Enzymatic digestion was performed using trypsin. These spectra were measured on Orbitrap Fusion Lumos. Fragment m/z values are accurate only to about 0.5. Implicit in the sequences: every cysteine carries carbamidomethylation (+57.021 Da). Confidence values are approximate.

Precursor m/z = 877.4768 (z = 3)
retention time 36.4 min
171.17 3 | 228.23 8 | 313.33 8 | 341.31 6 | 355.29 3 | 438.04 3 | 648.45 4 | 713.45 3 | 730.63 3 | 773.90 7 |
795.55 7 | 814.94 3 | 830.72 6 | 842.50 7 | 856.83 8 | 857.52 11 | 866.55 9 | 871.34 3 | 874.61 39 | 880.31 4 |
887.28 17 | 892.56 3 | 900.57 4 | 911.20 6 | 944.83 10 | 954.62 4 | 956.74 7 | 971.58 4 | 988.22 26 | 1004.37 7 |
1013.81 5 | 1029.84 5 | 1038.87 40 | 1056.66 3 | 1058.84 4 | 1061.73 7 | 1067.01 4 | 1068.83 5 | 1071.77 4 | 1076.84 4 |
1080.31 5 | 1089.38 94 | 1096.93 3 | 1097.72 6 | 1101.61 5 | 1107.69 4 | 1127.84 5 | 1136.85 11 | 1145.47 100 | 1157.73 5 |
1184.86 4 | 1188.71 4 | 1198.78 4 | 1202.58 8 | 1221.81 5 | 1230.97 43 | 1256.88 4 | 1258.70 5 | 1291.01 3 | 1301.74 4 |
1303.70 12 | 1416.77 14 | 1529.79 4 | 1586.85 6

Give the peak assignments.
y(7) 874.61, y(12)(2+) 730.63, y(13)(2+) 773.90, y(14)(2+) 830.72, y(15)(2+) 887.28, y(16)(2+) 944.83, y(17)(2+) 988.22, y(18)(2+) 1038.87, y(19)(2+) 1089.38, y(20)(2+) 1145.47, y(21)(2+) 1202.58, y(22)(2+) 1230.97, b(2) 171.17, b(3) 228.23, b(4) 341.31, b(20)(2+) 1058.84, y(7)-NH3 857.52, y(13)-NH3 1529.79, y(20)-H2O(2+) 1136.85, a(11) 1056.66

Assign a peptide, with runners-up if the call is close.
AVGILTTSDLISARQDDPVYIVQR (very high, 99%)

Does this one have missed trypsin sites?
The peptide has 1, after R14.

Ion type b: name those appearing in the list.
b2, b3, b4 and b20.

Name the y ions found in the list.
y7, y12, y13, y14, y15, y16, y17, y18, y19, y20, y21 and y22.

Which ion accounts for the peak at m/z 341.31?
m/z 341.31 corresponds to b(4), i.e. the first 4 residues (AVGI), charge 1+.